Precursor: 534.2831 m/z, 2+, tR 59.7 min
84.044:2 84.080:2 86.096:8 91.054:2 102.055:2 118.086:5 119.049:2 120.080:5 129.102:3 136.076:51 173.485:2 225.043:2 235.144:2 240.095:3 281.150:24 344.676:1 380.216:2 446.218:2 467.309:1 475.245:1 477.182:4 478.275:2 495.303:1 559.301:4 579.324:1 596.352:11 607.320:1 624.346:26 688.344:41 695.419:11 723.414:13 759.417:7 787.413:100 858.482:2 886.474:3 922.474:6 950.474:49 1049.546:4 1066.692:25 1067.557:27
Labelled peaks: 118.086 (y1+ +V), 281.150 (y2+ +Y), 380.216 (y3+ +V), 446.218 (b4+), 559.301 (b5+ +L), 688.344 (b6+ +E), 344.676 (b6++), 787.413 (b7+ +V), 950.474 (b8+ +Y), 495.303 (b5-CH4SO+), 624.346 (b6-CH4SO+), 723.414 (b7-CH4SO+), 886.474 (b8-CH4SO+), 759.417 (a7+), 1067.557 (precursor+), 84.044 (imm(E-H2O)), 86.096 (imm(L/I)), 102.055 (imm(E)), 136.076 (imm(Y))
Match: RM(ox)AALEVYV
Match probability: 0.99
Modifications: oxidation on M2 | Calculated monoisotopic mass: 1066.5481 Da | Error: +3.3 ppm | Backbone bonds with an ion: 5 of 8 | Protein match: Acetyl-CoA carboxylase 1 (ACACA, Q13085) | Protein positions: 1146-1154 | Order not shown by the fragments: R1-A4

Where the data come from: Sample species: Homo sapiens. The sample: run type: fraction series; strain: SK-N-MC expressing HLA-A*02:01; material: cells; health: Ewing sarcoma; treatment: untreated; extract: HLA class I peptides (bb7.2 immunoprecipitation); fraction: 5. These peptides were analyzed without prior protease digestion. What were the spectra measured on? Orbitrap Fusion.